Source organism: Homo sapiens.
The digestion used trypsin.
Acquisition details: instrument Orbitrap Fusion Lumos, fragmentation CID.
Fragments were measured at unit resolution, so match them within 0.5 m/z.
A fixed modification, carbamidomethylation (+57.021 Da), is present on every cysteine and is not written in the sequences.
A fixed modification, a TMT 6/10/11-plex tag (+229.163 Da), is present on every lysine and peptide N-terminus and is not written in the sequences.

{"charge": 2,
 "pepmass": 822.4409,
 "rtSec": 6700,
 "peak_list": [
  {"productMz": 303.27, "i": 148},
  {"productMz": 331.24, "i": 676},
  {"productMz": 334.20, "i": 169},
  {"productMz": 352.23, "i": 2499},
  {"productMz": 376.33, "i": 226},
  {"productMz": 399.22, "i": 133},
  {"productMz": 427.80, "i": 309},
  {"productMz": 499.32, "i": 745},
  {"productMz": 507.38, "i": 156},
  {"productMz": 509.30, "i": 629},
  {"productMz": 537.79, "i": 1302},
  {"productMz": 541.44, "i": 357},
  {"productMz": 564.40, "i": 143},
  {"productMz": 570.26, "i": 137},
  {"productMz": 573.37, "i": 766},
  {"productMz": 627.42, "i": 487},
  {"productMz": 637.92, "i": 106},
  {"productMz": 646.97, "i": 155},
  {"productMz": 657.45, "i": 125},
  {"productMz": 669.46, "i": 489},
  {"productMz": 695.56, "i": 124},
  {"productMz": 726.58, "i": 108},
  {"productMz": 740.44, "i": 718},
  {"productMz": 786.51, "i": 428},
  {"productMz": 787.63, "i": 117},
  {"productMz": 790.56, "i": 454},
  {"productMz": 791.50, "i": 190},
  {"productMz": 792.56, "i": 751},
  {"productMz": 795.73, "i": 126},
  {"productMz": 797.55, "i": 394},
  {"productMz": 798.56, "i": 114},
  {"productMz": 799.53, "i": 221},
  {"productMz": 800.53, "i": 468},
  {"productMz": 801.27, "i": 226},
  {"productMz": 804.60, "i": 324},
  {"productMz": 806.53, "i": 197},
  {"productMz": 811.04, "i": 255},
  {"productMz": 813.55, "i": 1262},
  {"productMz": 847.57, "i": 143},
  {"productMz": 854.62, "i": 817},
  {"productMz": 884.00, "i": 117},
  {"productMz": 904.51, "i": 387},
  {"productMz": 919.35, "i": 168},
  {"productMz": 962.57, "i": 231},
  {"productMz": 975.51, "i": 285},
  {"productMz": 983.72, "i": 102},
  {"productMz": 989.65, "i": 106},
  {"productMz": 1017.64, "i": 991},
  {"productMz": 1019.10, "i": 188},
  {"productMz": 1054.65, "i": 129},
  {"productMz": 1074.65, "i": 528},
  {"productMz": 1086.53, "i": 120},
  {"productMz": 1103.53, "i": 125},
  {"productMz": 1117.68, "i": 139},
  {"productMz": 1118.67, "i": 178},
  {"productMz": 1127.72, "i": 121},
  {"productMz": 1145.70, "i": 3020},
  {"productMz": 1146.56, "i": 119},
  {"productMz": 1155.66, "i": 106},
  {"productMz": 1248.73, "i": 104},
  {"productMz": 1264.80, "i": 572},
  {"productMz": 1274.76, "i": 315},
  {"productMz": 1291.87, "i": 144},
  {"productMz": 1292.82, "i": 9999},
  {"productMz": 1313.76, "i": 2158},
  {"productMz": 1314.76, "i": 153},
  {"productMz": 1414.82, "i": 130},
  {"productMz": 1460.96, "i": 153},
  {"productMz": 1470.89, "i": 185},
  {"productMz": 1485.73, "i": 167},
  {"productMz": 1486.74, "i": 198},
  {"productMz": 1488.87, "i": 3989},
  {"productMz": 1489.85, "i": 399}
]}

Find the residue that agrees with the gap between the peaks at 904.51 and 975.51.
Difference 71.00, in line with alanine (A) (residue mass 71.04).

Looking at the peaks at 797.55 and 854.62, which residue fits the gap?
The residue matching the gap of 57.07 is glycine (G), residue mass 57.02.

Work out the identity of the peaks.
b1 = 331.24; y3 = 352.23; y4 = 499.32; b3 = 541.44; y6 = 627.42; b4 = 669.46; b5 = 740.44; y7 = 790.56; y7 isotope = 791.50; b6 = 797.55; b6 isotope = 798.56; prec-H2O++ = 813.55; b7 = 854.62; y9 = 904.51; y10 = 975.51; b8 = 1017.64; b9 = 1074.65; b10 = 1145.70; b10 isotope = 1146.56; a11 = 1264.80; b11-H2O = 1274.76; b11 = 1292.82; y13 = 1313.76; y13 isotope = 1314.76; b13 = 1488.87; b13 isotope = 1489.85

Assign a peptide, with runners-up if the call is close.
TPIQAGGYGAFPVH
Probability: 99%